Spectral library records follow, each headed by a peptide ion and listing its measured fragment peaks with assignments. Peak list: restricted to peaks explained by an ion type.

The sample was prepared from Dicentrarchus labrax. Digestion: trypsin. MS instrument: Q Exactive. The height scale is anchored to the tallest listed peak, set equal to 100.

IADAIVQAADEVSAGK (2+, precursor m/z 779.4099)
(129.102,16) <y1-18>
(130.086,6) <y1-17>
(147.113,7) <y1>
(157.134,21) <a2>
(159.076,4) <SA internal>
(185.129,33) <b2>
(185.165,5) <IV-28 internal>
(187.071,11) <AD internal>
(204.134,18) <y2>
(213.160,6) <IV internal>
(228.134,9) <VQ internal>
(245.077,5) <DE internal>
(258.108,33) <ADA internal>
(272.160,4) <a3>
(275.171,15) <y3>
(300.155,97) <b3>
(316.113,4) <ADE internal>
(341.219,4) <IVQ internal>
(343.197,41) <a4>
(353.181,8) <b4-18>
(362.203,41) <y4>
(371.192,100) <b4>
(387.150,5) <AADE internal>
(399.223,11) <DAIV internal>
(456.281,24) <a5>
(461.272,21) <y5>
(484.277,19) <b5>
(583.343,8) <b6>
(590.314,19) <y6>
(705.341,17) <y7>
(776.378,36) <y8>
(847.415,59) <y9>
(957.464,10) <y10-18>
(958.448,43) <y10-17>
(975.474,41) <y10>
(1074.541,84) <y11>
(1187.629,16) <y12>
Est. probability: 0.99

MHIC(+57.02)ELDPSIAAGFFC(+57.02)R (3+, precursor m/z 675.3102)
(143.081,5) <AA internal>
(158.092,6) <y1-17>
(167.081,21) <PS-18 internal>
(173.128,7) <SI-28 internal>
(175.119,21) <y1>
(183.113,4) <SI-18 internal>
(185.092,17) <PS internal>
(185.128,5) <IA internal>
(200.103,4) <AAG internal>
(201.123,7) <SI internal>
(213.087,5) <DP internal>
(229.118,4) <LD internal>
(269.106,30) <b2>
(282.108,7) <DPS-18 internal>
(300.118,5) <DPS internal>
(318.123,11) <y2-17>
(335.149,8) <y2>
(382.190,17) <b3>
(385.154,16) <IC(+57.02)E-18 internal>
(403.164,7) <IC(+57.02)E internal>
(465.191,11) <y3-17>
(482.218,19) <y3>
(518.192,5) <C(+57.02)ELD internal>
(542.221,8) <b4>
(629.284,18) <y4>
(671.262,17) <b5>
(686.307,94) <y5>
(756.353,7) <a6>
(757.344,85) <y6>
(784.348,28) <b6>
(828.381,100) <y7>
(899.373,83) <b7>
(941.464,18) <y8>
(1028.495,8) <y9>
(1065.446,62) <b9-18>
(1083.457,30) <b9>
(1125.550,8) <y10>
Est. probability: 0.99